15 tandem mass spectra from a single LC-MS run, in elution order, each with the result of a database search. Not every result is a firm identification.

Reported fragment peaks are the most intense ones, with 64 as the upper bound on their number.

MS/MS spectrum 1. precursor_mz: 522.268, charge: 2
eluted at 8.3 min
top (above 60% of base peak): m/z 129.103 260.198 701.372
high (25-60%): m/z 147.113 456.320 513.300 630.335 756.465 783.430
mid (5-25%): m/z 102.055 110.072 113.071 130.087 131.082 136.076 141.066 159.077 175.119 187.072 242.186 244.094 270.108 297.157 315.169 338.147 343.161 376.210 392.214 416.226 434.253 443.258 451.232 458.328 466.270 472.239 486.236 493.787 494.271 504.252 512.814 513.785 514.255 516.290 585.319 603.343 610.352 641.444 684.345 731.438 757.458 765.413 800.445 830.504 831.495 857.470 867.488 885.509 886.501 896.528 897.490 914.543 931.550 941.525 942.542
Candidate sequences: {"ADGVANGQGVR": 0.99}
Modified residues: none
Elemental formula: C41H70N16O16
Order not fixed by the main ion series: A1-D2, G7-V10
Peak assignments:
- 159.077: a2
- 175.119: y1
- 187.072: b2
- 244.094: b3
- 315.169: a4
- 343.161: b4
- 392.214: y8-NH3++
- 516.290: y5
- 630.335: y6
- 684.345: y7-NH3
- 701.372: y7
- 800.445: y8
- 857.470: y9

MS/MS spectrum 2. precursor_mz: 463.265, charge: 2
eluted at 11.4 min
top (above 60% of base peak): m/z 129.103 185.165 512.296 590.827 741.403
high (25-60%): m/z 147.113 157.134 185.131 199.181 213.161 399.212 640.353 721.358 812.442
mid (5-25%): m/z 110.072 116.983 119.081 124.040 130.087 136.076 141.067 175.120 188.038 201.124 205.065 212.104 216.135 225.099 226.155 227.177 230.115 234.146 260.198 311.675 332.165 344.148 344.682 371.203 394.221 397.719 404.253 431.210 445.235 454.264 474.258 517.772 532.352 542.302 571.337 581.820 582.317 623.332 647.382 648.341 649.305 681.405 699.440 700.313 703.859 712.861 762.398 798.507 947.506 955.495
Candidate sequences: {"LATQIAH(+15.99)R": 0.75}
Peak assignments:
- 110.072: imm H
- 157.134: a2
- 175.120: y1
- 185.131: b2
- 371.203: y6++
- 397.719: y7-H2O++
- 399.212: y3
- 454.264: precursor-H2O++
- 512.296: y4
- 623.332: y5-NH3
- 640.353: y5
- 741.403: y6
- 812.442: y7

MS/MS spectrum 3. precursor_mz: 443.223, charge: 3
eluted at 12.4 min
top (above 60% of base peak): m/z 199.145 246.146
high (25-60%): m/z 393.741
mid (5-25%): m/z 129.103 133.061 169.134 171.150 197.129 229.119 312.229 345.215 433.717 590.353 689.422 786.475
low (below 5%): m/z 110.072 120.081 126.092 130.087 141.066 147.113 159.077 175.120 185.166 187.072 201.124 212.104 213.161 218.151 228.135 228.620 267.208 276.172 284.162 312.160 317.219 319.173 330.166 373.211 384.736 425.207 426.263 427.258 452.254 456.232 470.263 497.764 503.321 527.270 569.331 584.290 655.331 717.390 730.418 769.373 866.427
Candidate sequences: {"GEFKPNAGAHSGR": 0.90}
Modified residues: none
Elemental formula: C56H86N20O18
Order not fixed by the main ion series: G1-E2, S11-G12
Peak assignments:
- 110.072: imm H
- 120.081: imm F
- 159.077: a2
- 175.120: y1
- 187.072: b2
- 228.620: y4++
- 319.173: y3
- 425.207: y9-NH3++
- 433.717: y9++
- 456.232: y4
- 497.764: y10++
- 527.270: y5
- 584.290: y6
- 655.331: y7
- 769.373: y8
- 866.427: y9

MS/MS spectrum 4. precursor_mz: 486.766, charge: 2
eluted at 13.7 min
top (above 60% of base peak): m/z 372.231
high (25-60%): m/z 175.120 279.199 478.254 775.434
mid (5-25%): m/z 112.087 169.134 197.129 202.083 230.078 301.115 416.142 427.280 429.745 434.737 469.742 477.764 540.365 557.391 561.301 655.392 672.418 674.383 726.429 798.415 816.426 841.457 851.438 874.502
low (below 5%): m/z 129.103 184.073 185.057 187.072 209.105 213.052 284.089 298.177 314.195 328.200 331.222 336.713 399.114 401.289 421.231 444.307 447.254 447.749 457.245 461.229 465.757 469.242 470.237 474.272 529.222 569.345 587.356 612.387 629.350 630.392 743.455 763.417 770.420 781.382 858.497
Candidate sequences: {"NDADLLRR": 0.99}
Modified residues: none
Elemental formula: C39H69N15O14
Order not fixed by the main ion series: none
Peak assignments:
- 112.087: imm R-NH3
- 175.120: y1
- 187.072: internal DA
- 202.083: a2
- 213.052: b2-NH3
- 230.078: b2
- 279.199: y4++
- 284.089: b3-NH3
- 301.115: b3
- 314.195: y2-NH3
- 328.200: y5-NH3++
- 331.222: y2
- 336.713: y5++
- 372.231: y6++
- 399.114: b4-NH3
- 416.142: b4
- 421.231: y7-NH3++
- 427.280: y3-NH3
- 429.745: y7++
- 444.307: y3
- 477.764: precursor-H2O++
- 478.254: precursor-NH3++
- 529.222: b5
- 540.365: y4-NH3
- 557.391: y4
- 655.392: y5-NH3
- 672.418: y5
- 726.429: y6-NH3
- 743.455: y6
- 770.420: a7
- 781.382: b7-NH3
- 798.415: b7
- 841.457: y7-NH3

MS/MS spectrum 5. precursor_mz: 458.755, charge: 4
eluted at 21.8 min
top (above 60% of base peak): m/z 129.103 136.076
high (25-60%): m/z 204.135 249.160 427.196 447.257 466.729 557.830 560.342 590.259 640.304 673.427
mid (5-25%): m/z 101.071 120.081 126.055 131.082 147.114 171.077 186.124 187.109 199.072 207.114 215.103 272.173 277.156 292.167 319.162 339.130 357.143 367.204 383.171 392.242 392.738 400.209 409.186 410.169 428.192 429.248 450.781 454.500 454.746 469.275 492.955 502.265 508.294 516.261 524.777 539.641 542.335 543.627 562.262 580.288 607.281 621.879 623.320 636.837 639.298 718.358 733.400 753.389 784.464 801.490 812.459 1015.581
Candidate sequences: {"QSGT(-18.01)AYKVDVQLLKDGK": 0.75, "QS(-18.01)GTAYKVDVQLLKDGK": 0.10}
Peak assignments for the leading candidate:
- 101.071: a1
- 129.103: y1-H2O
- 136.076: imm Y
- 147.114: y1
- 186.124: y2-H2O
- 187.109: y2-NH3
- 199.072: b2-NH3
- 204.135: y2
- 215.103: internal VD
- 292.167: internal YK
- 319.162: y3
- 339.130: b4-NH3
- 392.242: y7-H2O++
- 392.738: y7-NH3++
- 400.209: b8-H2O++
- 409.186: b5-H2O
- 410.169: b5-NH3
- 427.196: b5
- 429.248: y4-H2O
- 447.257: y4
- 450.781: y8++
- 454.500: precursor-NH3++++
- 466.729: b9++
- 469.275: y12+++
- 492.955: y13+++
- 508.294: y9++
- 516.261: b10++
- 539.641: y15+++
- 542.335: y5-H2O
- 543.627: b15+++
- 557.830: y10++
- 560.342: y5
- 562.262: a6
- 580.288: b11++
- 590.259: b6
- 621.879: y11++
- 636.837: b12++
- 673.427: y6
- 718.358: b7
- 784.464: y7-NH3
- 801.490: y7
- 1015.581: y9

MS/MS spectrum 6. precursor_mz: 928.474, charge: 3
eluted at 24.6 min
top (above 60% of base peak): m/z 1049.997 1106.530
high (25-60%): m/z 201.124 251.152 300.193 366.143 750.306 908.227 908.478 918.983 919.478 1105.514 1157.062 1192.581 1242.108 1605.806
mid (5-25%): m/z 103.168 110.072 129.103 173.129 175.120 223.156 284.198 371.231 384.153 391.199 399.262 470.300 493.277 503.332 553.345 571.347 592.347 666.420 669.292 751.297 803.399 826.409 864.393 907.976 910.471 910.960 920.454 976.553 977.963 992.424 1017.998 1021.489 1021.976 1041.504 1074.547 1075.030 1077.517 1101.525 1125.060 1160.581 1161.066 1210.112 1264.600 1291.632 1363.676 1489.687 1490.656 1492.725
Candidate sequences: {"SLVVATLGSSTDEQRM(+15.99)DSLTGDVTKR as its M+1 isotope": 0.90}
Modified residues: oxidation on M16
Elemental formula: C113H196N34O45S
Order not fixed by the main ion series: S1-L2, S10-D12, E13-D17, S18-D22, V23-K25
Peak assignments:
- 173.129: a2
- 175.120: y1
- 201.124: b2
- 300.193: b3
- 371.231: internal VVAT
- 399.262: b4
- 470.300: b5
- 503.332: y4
- 553.345: b6-H2O
- 571.347: b6
- 666.420: b7-H2O
- 826.409: y14++
- 976.553: y9
- 977.963: y17++
- 1017.998: y19-CH4SO++
- 1021.489: y18++
- 1049.997: y19++
- 1074.547: y10-NH3
- 1106.530: y20++
- 1125.060: y21-CH4SO++
- 1157.062: y21++
- 1160.581: y22-CH4SO++
- 1192.581: y22++
- 1210.112: y23-CH4SO++
- 1242.108: y23++
- 1291.632: y24++

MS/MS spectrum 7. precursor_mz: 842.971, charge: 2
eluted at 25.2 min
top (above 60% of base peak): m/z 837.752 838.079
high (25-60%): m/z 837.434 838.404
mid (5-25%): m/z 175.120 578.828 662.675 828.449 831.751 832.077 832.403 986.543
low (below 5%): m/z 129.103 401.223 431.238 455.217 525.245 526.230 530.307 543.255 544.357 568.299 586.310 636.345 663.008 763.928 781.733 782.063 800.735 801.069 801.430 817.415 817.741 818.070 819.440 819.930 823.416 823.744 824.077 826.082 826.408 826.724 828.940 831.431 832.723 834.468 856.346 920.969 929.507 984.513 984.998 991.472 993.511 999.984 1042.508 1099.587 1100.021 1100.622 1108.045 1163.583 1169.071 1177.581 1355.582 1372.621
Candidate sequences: {"ELETLIGGAAAN(+0.98)GAIKR": 0.65}
Peak assignments:
- 175.120: y1
- 455.217: b4-H2O
- 544.357: y5
- 568.299: b5-H2O
- 586.310: b5
- 986.543: y11

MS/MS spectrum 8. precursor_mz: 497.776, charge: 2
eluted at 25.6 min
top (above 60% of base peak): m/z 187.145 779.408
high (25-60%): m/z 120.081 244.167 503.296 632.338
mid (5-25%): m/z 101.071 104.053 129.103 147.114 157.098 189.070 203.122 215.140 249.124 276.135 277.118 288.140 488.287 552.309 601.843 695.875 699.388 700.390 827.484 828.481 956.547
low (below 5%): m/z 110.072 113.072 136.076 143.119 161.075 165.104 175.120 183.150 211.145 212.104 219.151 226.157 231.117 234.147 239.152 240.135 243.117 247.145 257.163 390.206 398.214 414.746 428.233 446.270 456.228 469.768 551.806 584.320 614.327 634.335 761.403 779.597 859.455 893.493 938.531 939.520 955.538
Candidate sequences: {"TLFEGTGLR as its M+1 isotope": 0.99}
Modified residues: none
Elemental formula: C44H72N12O14
Order not fixed by the main ion series: T1-L2, T6-L8
Peak assignments:
- 120.081: imm F
- 175.120: y1
- 187.145: a2
- 215.140: b2
- 249.124: internal FE-CO
- 277.118: internal FE
- 390.206: y7++
- 446.270: y4
- 503.296: y5
- 614.327: y6-H2O
- 632.338: y6
- 761.403: y7-H2O
- 779.408: y7

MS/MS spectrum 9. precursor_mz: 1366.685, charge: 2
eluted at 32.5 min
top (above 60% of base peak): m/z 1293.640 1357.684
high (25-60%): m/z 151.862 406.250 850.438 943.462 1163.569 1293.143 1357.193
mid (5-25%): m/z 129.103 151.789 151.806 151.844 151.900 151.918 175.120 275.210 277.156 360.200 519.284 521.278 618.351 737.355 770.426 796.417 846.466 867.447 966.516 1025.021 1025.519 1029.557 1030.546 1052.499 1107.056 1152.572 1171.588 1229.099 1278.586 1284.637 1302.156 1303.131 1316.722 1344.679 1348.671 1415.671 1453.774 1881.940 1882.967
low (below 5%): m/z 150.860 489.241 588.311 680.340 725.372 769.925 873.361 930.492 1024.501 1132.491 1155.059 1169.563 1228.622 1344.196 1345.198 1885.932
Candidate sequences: {"YLLEVLDNVTRHPESDLSEDMKK as its M+1 isotope": 0.99}
Modified residues: none
Elemental formula: C118H191N31O41S
Order not fixed by the main ion series: Y1-L2, L6-D7, N8-R11, P13-E14, S15-D16, S18-E19
Peak assignments:
- 129.103: y1-H2O
- 275.210: y2
- 277.156: b2
- 406.250: y3
- 519.284: b4
- 521.278: y4
- 618.351: b5
- 737.355: y6
- 846.466: b7
- 850.438: y7
- 943.462: y16++
- 1052.499: y9
- 1107.056: y19++
- 1155.059: b20-NH3++
- 1163.569: b20++
- 1171.588: y20++
- 1229.099: b21++
- 1278.586: y11
- 1293.143: b22++
- 1293.640: b22++ M+1
- 1316.722: b11
- 1357.193: precursor-H2O++
- 1357.684: precursor-NH3++
- 1415.671: y12
- 1453.774: b12
- 1881.940: b16
- 1885.932: y16

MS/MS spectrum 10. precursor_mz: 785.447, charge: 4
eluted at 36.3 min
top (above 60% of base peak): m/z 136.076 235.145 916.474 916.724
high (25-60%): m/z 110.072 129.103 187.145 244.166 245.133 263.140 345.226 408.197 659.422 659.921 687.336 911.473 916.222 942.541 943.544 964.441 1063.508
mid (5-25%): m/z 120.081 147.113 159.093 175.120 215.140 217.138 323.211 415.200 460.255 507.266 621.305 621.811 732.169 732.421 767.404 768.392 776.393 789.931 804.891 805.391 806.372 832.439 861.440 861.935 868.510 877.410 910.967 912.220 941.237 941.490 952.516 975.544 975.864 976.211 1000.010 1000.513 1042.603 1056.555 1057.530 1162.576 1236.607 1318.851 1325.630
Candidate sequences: {"TLSFSHGFNIHYGFIVPPKGVNVVLVAPK as its M+1 isotope": 0.75}
Peak assignments:
- 110.072: imm H
- 120.081: imm F
- 129.103: y1-H2O
- 136.076: imm Y
- 147.113: y1
- 187.145: a2
- 215.140: b2
- 244.166: y2
- 323.211: internal PPK
- 621.305: b11++
- 621.811: b11++ M+1
- 659.422: y13++
- 659.921: y13++ M+1
- 804.891: b14++
- 805.391: b14++ M+1
- 861.440: b15++
- 861.935: b15++ M+1
- 877.410: b8
- 910.967: b16++
- 911.473: b16++ M+1

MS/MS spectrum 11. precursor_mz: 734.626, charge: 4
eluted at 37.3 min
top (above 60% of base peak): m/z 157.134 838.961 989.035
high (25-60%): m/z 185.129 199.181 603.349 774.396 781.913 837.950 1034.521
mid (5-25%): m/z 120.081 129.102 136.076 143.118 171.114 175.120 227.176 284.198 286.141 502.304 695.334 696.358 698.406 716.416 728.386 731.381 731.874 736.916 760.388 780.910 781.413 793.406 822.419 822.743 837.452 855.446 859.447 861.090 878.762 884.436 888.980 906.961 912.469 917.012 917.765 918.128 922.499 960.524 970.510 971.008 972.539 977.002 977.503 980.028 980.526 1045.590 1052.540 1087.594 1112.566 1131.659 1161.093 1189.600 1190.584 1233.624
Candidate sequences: {"AIVADSGPGVDEDDQKHLFELFFTKR as its M+1 isotope": 0.90}
Modified residues: none
Elemental formula: C132H200N34O42
Order not fixed by the main ion series: A1-I2, A4-D5, G9-V10, D13-L18, F19-L21, F22-K25
Peak assignments:
- 120.081: imm F
- 157.134: a2
- 175.120: y1
- 185.129: b2
- 284.198: b3
- 286.141: internal VAD
- 698.406: y5
- 774.396: y19+++
- 793.406: y20+++
- 822.419: y21+++
- 884.436: y23+++
- 912.469: y14++
- 977.002: y15++
- 977.503: y15++ M+1
- 1034.521: y16++
- 1087.594: y8
- 1112.566: y18++
- 1161.093: y19++
- 1189.600: y20++

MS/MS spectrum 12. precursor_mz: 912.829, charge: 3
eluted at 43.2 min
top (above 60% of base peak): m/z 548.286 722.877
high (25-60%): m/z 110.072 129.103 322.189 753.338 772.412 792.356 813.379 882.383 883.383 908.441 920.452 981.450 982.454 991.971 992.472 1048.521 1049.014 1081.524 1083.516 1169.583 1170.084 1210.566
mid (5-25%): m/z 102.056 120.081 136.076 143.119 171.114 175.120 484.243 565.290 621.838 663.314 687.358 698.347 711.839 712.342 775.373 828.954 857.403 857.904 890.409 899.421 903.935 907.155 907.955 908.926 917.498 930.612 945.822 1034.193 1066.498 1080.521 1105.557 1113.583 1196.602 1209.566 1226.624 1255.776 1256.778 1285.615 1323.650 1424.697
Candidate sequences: {"DRFEQVDKFNNSPDIPIFLISLK as its M+1 isotope": 0.50, "PDDIAEIVARWTGIPVTRLLESER": 0.15}
Peak assignments for the leading candidate:
- 102.056: imm E
- 120.081: imm F
- 129.103: y1-H2O
- 775.373: b6
- 890.409: b7
- 930.612: y8
- 1255.776: y11
- 1256.778: y11 M+1

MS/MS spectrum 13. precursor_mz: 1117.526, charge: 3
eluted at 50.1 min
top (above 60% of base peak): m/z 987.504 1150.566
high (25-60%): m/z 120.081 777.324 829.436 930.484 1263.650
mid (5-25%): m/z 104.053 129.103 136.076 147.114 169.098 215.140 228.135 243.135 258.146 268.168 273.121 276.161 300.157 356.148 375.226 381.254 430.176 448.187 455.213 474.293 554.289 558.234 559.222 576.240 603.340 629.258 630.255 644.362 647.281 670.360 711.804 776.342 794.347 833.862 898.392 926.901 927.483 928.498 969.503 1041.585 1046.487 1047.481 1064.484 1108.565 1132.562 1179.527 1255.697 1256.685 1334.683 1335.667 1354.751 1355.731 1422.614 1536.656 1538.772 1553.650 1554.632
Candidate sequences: {"EGNFGAAFGNVDENM(+15.99)LEGFALYGTPEEVVEK as its M+1 isotope": 0.98}
Modified residues: oxidation on M15
Elemental formula: C148H217N35O52S
Order not fixed by the main ion series: E1-F4, G5-A6, G9-V11, E13-N14, M15-E17, G18-F19, P25-E26, V29-E30
Peak assignments:
- 104.053: imm M
- 120.081: imm F
- 129.103: y1-H2O
- 136.076: imm Y
- 147.114: y1
- 215.140: internal LE-CO
- 243.135: internal LE
- 258.146: y2-H2O
- 273.121: a3
- 300.157: internal LEG
- 356.148: internal PEE
- 375.226: y3
- 430.176: b4-H2O
- 448.187: b4
- 455.213: internal PEEV
- 474.293: y4
- 558.234: b6-H2O
- 559.222: b6-NH3
- 576.240: b6
- 603.340: y5
- 629.258: b7-H2O
- 630.255: b7-NH3
- 647.281: b7
- 776.342: b8-H2O
- 777.324: b8-NH3
- 794.347: b8
- 829.436: y7
- 930.484: y8
- 969.503: y9-H2O
- 987.504: y9
- 1046.487: b11-H2O
- 1064.484: b11
- 1132.562: y10-H2O
- 1150.566: y10
- 1179.527: b12
- 1263.650: y11
- 1334.683: y12
- 1422.614: b14
- 1538.772: y14

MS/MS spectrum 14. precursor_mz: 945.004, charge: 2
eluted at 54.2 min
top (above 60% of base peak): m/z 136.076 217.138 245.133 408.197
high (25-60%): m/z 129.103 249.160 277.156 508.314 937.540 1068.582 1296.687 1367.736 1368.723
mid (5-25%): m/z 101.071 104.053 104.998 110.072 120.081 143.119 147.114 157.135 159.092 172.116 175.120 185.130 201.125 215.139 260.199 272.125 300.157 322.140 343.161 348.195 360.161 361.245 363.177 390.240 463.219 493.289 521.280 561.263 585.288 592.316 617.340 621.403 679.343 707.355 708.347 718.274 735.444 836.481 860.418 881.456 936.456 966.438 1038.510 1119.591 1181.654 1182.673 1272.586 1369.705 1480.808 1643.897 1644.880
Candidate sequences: {"MIYIADLMTTNLFTLK as its M+1 isotope": 0.99}
Modified residues: none
Elemental formula: C87H142N18O24S2
Order not fixed by the main ion series: M1-I2
Peak assignments:
- 104.053: imm M
- 120.081: imm F
- 129.103: y1-H2O
- 136.076: imm Y
- 147.114: y1
- 157.135: internal IA-CO
- 185.130: internal IA
- 215.139: internal TL
- 217.138: a2
- 245.133: b2
- 249.160: internal IY-CO
- 260.199: y2
- 277.156: internal IY
- 300.157: internal IAD
- 348.195: internal YIA
- 360.161: internal DLM
- 361.245: y3
- 390.240: internal IYI
- 408.197: b3
- 463.219: internal YIAD
- 493.289: a4
- 508.314: y4
- 521.280: b4
- 592.316: b5
- 621.403: y5
- 707.355: b6
- 735.444: y6
- 836.481: y7
- 937.540: y8
- 1068.582: y9
- 1181.654: y10
- 1296.687: y11
- 1367.736: y12
- 1480.808: y13
- 1643.897: y14

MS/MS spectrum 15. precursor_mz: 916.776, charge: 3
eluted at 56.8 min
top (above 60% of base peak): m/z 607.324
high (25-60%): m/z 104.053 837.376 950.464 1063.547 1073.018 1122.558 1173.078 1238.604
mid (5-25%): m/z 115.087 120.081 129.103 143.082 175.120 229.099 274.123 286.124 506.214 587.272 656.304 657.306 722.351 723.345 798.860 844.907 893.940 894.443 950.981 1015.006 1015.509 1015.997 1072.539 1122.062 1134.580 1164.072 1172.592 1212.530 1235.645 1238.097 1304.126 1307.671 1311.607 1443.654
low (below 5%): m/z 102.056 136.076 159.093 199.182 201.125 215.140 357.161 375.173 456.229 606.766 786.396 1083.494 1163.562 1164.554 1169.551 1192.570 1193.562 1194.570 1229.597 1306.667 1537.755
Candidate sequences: {"AAMMTVDELVEVMATAIIDDPAYTR + a sodium ion in place of a proton (+21.982 Da) (site open)": 0.90}
Peak assignments:
- 102.056: imm E
- 104.053: imm M
- 115.087: a2
- 136.076: imm Y
- 143.082: b2
- 175.120: y1
- 201.125: internal TV
- 274.123: b3
- 375.173: internal MATA
- 506.214: b5
- 587.272: b6-H2O
- 607.324: y5
- 722.351: y6
- 837.376: y7
- 893.940: y16++
- 894.443: y16++ M+1
- 950.464: y8
- 1015.006: y18++
- 1015.509: y18++ M+1
- 1063.547: y9
- 1122.062: y20++
- 1134.580: y10
- 1163.562: y21-H2O++
- 1164.072: y21-NH3++
- 1172.592: y21++
- 1212.530: b11
- 1229.597: y22-NH3++
- 1235.645: y11
- 1238.097: y22++
- 1306.667: y12
- 1307.671: y12 M+1
- 1311.607: b12

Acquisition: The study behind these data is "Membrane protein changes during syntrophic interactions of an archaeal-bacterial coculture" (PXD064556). The study's record names Nitratidesulfovibrio vulgaris str. Hildenborough and Methanococcus maripaludis S2. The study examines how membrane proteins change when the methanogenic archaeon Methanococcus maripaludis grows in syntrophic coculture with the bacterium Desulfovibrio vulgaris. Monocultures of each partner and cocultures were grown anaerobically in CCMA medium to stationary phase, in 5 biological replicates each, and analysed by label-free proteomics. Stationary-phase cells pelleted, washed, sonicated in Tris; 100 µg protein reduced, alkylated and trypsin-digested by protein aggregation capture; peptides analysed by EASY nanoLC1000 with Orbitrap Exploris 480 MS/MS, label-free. Sample details: material: whole cells; medium: CCMA medium, anaerobic, 37 °C; time: stationary phase. Digestion enzyme: trypsin. The peptide ions were fragmented by HCD; the mass spectrometer was Orbitrap Exploris 480.